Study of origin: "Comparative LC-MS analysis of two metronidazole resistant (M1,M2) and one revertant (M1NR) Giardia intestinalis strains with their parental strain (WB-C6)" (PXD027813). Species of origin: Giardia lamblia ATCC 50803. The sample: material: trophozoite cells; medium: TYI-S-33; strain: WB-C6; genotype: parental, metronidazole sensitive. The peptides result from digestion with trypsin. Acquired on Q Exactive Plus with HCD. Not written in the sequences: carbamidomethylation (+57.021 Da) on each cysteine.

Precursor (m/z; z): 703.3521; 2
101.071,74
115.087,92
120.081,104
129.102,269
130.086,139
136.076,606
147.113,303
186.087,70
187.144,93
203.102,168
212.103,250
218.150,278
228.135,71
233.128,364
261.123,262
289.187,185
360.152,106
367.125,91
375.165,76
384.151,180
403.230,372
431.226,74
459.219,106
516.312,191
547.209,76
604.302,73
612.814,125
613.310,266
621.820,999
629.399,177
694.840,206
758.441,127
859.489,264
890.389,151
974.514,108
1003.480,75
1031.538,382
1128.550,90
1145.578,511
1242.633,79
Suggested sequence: YPNGDTELINAAK
Match probability: 99%
Modified residues: none; Molecular formula: C61H96N16O22; Intensity explained: 88%; Cleavages seen: 12 of 12; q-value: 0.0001; From protein: Ankyrin repeat protein 1 (GL50803_0017060, A8B820); Protein's organism: Giardia intestinalis; Neutral mass: 1404.690 Da
Fragment assignments:
621.82 → y_12++
136.08 → Y immonium
1145.58 → y_11
1031.54 → y_10
403.23 → y_4
233.13 → a_2
147.11 → y_1
218.15 → y_2
129.10 → y_1-H2O
613.31 → y_12-NH3++
859.49 → y_8
261.12 → b_2
212.10 → int. PN
694.84 → precursor-NH3++
516.31 → y_5
289.19 → y_3
384.15 → int. PNGD
629.40 → y_6
890.39 → b_8
130.09 → y_1-NH3
758.44 → y_7
612.81 → y_12-H2O++
974.51 → y_9
1128.55 → y_11-NH3
1242.63 → y_12
375.17 → b_3
547.21 → b_5
1003.48 → b_9
228.14 → int. IN
186.09 → int. NA